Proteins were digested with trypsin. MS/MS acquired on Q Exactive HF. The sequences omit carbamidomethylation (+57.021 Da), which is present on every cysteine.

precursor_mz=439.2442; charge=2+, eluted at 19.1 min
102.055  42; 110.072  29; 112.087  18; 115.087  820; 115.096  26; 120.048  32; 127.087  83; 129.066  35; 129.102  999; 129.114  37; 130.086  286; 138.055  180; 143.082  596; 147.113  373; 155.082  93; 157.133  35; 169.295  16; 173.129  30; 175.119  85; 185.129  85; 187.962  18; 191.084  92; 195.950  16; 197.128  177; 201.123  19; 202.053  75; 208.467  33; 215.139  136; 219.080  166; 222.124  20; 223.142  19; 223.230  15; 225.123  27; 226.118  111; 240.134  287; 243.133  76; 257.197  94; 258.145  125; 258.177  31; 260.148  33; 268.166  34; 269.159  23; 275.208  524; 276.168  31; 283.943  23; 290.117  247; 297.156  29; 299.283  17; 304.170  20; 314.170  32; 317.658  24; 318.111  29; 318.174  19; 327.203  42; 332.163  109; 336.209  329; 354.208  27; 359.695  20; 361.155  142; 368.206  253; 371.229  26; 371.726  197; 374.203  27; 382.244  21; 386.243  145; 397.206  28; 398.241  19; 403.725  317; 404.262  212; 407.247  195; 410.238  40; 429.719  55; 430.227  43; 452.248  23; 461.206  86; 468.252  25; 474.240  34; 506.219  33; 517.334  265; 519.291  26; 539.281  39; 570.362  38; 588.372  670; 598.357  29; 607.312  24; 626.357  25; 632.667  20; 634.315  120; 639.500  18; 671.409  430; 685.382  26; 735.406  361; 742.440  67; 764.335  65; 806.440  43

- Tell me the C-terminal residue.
  Lysine, written K.

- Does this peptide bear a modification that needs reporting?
  Yes. Present: oxidation on M3.

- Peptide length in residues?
  Length: 8 residues.

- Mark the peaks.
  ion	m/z
y1	147.113
y2	275.208
y4	517.334
y5	588.372
y6	735.406
y6 2+	368.206
y7	806.440
y7 2+	403.725
b2	143.082
b3	290.117
b4	361.155
b5	474.240
y1-H2O	129.102
y1-NH3	130.086
y2-H2O	257.197
y3-H2O	386.243
y5-H2O	570.362
y6-CH4SO	671.409
y6-CH4SO 2+	336.209
y6-NH3 2+	359.695
y7-CH4SO 2+	371.726
b3-CH4SO	226.118
b4-CH4SO	297.156
b5-CH4SO	410.238
b6-CH4SO	539.281
a2	115.087
p-CH4SO 2+	407.247
internal-AL-CO	157.133
internal-AL	185.129
internal-AM(+15.99)-CO	191.084
internal-LE-CO	215.139
internal-AM(+15.99)	219.080
internal-LE-H2O	225.123
internal-EK-H2O	240.134
internal-LE	243.133
internal-EK	258.145
internal-ALE	314.170
internal-M(+15.99)AL	332.163
internal-LEK	371.229
internal-M(+15.99)ALE	461.206
imm. E	102.055

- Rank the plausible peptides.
  1) AAM(+15.99)ALEKK	99%

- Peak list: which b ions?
  b2, b3, b4 and b5.